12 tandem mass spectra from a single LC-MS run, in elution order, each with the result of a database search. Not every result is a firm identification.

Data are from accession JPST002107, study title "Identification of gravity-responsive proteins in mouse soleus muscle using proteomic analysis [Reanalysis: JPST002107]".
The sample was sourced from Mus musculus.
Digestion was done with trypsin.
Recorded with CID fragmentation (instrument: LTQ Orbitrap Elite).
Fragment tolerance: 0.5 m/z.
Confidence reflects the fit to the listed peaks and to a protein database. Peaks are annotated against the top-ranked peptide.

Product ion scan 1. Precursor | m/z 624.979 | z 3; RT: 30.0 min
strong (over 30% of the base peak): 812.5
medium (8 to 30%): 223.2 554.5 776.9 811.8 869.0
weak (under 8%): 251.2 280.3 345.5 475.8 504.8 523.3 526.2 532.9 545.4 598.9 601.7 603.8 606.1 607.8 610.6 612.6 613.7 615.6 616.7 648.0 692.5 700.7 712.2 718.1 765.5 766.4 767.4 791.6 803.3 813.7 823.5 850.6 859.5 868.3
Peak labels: 223.2 a2, 251.2 b2, 554.5 b9++, 766.4 y6, 767.4 y6 iso1, 811.8 y13++, 823.5 b7
Rank 1: HIAEE[+57.0215]ADRKYEEVAR
Estimated confidence: 15%
Other candidates: HIAEEAD[+57.0215]RKYEEVAR [15%]; HIAEEADRKYE[+57.0215]EVAR [15%]; HIAEEADRK[+57.0215]YEEVAR [15%]
Measured neutral mass: 1871.915 Da

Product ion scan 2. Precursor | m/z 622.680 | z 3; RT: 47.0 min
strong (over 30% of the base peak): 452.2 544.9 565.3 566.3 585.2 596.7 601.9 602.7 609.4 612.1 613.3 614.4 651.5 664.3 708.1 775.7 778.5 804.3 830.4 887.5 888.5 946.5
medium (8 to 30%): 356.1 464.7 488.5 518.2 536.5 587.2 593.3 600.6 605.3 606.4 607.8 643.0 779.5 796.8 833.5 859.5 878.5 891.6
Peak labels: 452.2 y3, 488.5 b7++, 544.9 b8++, 565.3 y4, 566.3 y4 iso1, 593.3 b9-NH3++ or b9-H2O++, 601.9 b9++, 651.5 b10++, 664.3 y5, 708.1 b11++, 778.5 y6, 779.5 y6 iso1, 891.6 y7
Rank 1: [+57.0215]-LKQQKYEINVLYNR
Estimated confidence: 15%
Other candidates: LKQQK[+57.0215]YEINVLYNR [10%]; LK[+57.0215]QQKYEINVLYNR [10%]; LKQQKYE[+57.0215]INVLYNR [5%]
Measured neutral mass: 1865.018 Da

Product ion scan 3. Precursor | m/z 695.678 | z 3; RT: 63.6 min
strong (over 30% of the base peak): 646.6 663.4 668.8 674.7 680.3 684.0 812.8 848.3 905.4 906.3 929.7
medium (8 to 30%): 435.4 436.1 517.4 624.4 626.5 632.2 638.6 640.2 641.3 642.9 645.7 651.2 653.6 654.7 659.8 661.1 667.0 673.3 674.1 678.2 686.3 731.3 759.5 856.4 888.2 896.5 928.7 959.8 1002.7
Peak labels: 517.4 y4, 624.4 b5, 646.6 y5, 667.0 y11++, 731.3 y12++, 759.5 y6, 812.8 y13++, 848.3 y14++, 905.4 y15++
Rank 1: M[+15.9949]KNAYEESLDQ[+0.9840]LETLKR
Estimated confidence: 85%
Other candidates: none
Chemical formula: C88H145N23O33S
Source protein: Myosin-2 (Myh2, G3UW82)
Position in protein: 1491-1507
Measured neutral mass: 2084.012 Da
Stretches of unproven order: M1-K2, E7-Q11, T14-R17

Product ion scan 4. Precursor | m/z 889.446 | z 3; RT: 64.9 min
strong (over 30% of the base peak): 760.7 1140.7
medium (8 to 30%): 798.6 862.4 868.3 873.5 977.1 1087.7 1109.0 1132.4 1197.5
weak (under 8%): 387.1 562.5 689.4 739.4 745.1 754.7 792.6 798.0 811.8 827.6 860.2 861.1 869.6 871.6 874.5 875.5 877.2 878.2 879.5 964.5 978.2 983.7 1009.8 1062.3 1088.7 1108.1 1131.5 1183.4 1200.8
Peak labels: -
Rank 1: no peptide assigned
Measured neutral mass: 2665.316 Da

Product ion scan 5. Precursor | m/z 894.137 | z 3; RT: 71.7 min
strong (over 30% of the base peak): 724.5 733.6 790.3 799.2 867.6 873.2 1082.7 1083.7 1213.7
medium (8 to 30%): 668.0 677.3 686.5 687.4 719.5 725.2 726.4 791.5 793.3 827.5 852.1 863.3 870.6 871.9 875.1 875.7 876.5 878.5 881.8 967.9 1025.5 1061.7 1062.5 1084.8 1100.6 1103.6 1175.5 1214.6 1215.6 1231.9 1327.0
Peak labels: 668.0 b11-H2O++, 724.5 b12-H2O++, 733.6 b12++, 799.2 b13++, 870.6 y8, 1061.7 b18++, 1082.7 y10, 1083.7 y10 iso1, 1213.7 y11, 1214.6 y11 iso1
Rank 1: EAWDKDKTQIHIMPDTPDIILAK isolated at M+2
Estimated confidence: 85%
Other candidates: none
Chemical formula: C120H192N30O37S
Source protein: Nebulin (Neb, A0A571BF58)
Position in protein: 2477-2499
Measured neutral mass: 2679.389 Da (M+2 peak)
Stretches of unproven order: E1-I12, P14-D15, T16-D18, I19-K23

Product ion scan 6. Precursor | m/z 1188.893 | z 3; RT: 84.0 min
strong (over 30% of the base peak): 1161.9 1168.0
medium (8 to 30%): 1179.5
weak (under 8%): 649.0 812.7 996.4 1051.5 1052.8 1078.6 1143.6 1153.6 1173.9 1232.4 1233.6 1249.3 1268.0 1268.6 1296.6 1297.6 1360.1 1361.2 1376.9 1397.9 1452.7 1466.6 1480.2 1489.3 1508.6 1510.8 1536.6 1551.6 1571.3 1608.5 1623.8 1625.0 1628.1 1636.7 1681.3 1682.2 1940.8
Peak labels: 649.0 y10++, 1051.5 b8, 1078.6 b19++, 1179.5 b9, 1232.4 b21++, 1397.9 b24++, 1466.6 y12, 1510.8 b12, 1623.8 b13, 1625.0 b13 iso1, 1940.8 b16
Rank 1: FRC[+57.0215]PETLFQPSFIGMESAGIH[+57.0215]ETTYNSIM[+15.9949]K
Estimated confidence: 25%
Other candidates: FRC[+57.0215]PETLFQPSFIGMESAGIHETTYNSIM[+15.9949]K[+57.0215] [5%]
Measured neutral mass: 3563.657 Da

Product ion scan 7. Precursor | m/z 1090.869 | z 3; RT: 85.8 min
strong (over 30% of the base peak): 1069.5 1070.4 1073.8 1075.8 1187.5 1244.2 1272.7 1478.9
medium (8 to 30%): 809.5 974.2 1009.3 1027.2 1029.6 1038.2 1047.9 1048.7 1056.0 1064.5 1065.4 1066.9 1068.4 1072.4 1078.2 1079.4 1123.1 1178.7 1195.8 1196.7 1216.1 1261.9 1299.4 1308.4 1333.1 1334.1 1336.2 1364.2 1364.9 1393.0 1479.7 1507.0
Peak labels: 809.5 y14++, 974.2 y17++, 1009.3 y18++ or b8-NH3, 1073.8 y19++, 1123.1 y20++, 1187.5 y21++, 1364.2 y24++, 1478.9 y26++
Rank 1: [+57.0215]-EKNDLQLQVQAEAEGLADAEERC[+57.0215]DQLIK
Estimated confidence: 15%
Other candidates: EK[+57.0215]NDLQLQVQAEAEGLADAEERC[+57.0215]DQLIK [15%]
Measured neutral mass: 3269.585 Da

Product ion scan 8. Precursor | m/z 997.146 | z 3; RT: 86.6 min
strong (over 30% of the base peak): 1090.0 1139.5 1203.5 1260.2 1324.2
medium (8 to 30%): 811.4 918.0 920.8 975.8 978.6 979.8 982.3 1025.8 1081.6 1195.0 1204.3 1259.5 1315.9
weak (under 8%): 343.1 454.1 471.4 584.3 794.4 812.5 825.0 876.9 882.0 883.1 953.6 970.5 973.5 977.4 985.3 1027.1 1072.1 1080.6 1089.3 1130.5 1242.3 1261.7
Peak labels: 343.1 b3, 454.1 b4-NH3, 471.4 b4, 584.3 b5, 794.4 b7-NH3, 811.4 b7, 812.5 b7 iso1, 825.0 y14++, 918.0 y16++, 920.8 y24+++, 973.5 y17-H2O++, 982.3 y17++, 1025.8 y18++, 1090.0 y19++, 1130.5 y20-H2O++, 1139.5 y20++, 1195.0 y21-H2O++ or y21-NH3++, 1203.5 y21++, 1260.2 y22++, 1324.2 y23++
Rank 1: NDLQLQVQSEADSLADAEERC[+57.0215]DQ[+0.9840]LIK
Estimated confidence: 55%
Other candidates: NDLQLQVQ[+0.9840]SEADSLADAEERC[+57.0215]DQLIK [5%]
Measured neutral mass: 2988.416 Da

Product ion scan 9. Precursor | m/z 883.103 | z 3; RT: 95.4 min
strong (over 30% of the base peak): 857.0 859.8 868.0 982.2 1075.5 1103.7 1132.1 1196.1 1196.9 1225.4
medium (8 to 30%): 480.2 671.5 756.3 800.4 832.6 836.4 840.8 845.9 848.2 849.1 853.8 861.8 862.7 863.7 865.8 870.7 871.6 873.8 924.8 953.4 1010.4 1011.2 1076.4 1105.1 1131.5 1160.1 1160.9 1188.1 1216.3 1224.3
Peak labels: 480.2 y4, 756.3 y6, 800.4 b6, 840.8 y20+++, 924.8 y15++, 982.2 y16++, 1011.2 b16-H2O++, 1131.5 y18++, 1196.1 y19++
Rank 1: [+57.0215]-AKELWDTLYQLETDKFEFGEK
Estimated confidence: 10%
Other candidates: AKELWDTLYQLETDK[+57.0215]FEFGEK [10%]; AKELWD[+57.0215]TLYQLETDKFEFGEK [5%]; AK[+57.0215]ELWDTLYQLETDKFEFGEK [5%]
Measured neutral mass: 2646.287 Da

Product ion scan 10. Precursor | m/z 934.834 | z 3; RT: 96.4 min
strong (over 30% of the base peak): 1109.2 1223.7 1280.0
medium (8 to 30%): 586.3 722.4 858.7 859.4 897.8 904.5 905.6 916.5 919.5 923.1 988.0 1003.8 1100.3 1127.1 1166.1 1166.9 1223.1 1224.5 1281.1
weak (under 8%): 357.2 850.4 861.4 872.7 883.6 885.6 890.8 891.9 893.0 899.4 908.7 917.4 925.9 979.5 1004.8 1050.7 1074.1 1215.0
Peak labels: 357.2 y3, 586.3 b5, 722.4 y6, 850.4 y7, 858.7 y23+++, 861.4 y15++, 979.5 y8, 1003.8 y18++, 1050.7 y9, 1109.2 b20++, 1223.1 b22++, 1223.7 y22++, 1280.0 b23++
Rank 1: LNKDDPIGNINLAMEIAEKHLDIPK isolated at M+1
Estimated confidence: 50%
Other candidates: LNKDDPIGN[+0.9840]INLAMEIAEKHLDIPK [25%]; LNKDDPIGNIN[+0.9840]LAMEIAEKHLDIPK [10%]
Source protein: Alpha-actinin-2 (Actn2, Q9JI91)
Position in protein: 203-227
Measured neutral mass: 2801.480 Da (M+1 peak)

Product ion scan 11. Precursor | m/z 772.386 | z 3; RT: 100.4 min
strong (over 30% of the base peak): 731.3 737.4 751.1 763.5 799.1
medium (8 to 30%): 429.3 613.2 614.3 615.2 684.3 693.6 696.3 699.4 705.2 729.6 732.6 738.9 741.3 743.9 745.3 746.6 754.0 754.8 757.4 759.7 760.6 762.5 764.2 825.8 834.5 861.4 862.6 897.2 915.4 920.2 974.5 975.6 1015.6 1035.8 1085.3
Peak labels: 746.6 y6, 861.4 y7, 862.6 y7 iso1, 915.4 y15++, 974.5 y8, 1035.8 b17++
Rank 1: QNKDLM[+57.0215]ELQALIDSHFEAR
Estimated confidence: 20%
Other candidates: QNKDLME[+57.0215]LQALIDSHFEAR [5%]; [+57.0215]-QNKDLMELQALIDSHFEAR [5%]
Measured neutral mass: 2314.136 Da

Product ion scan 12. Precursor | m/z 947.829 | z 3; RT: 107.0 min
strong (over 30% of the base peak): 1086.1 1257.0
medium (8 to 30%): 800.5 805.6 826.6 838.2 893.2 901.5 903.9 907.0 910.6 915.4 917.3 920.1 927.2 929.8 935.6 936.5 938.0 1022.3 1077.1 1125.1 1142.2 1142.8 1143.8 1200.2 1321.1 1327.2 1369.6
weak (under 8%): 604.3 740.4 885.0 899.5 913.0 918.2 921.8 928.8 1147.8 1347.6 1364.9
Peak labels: 805.6 y13++, 1142.2 y19++, 1321.1 y22++, 1347.6 b23++
Rank 1: LSENNIQTIFAVTEEFQPVYKELK isolated at M+1
Estimated confidence: 15%
Other candidates: LSENN[+0.9840]IQTIFAVTEEFQPVYKELK [10%]; LSENNIQ[+0.9840]TIFAVTEEFQPVYKELK [10%]; LSEN[+0.9840]NIQTIFAVTEEFQPVYKELK [10%]
Measured neutral mass: 2840.465 Da (M+1 peak)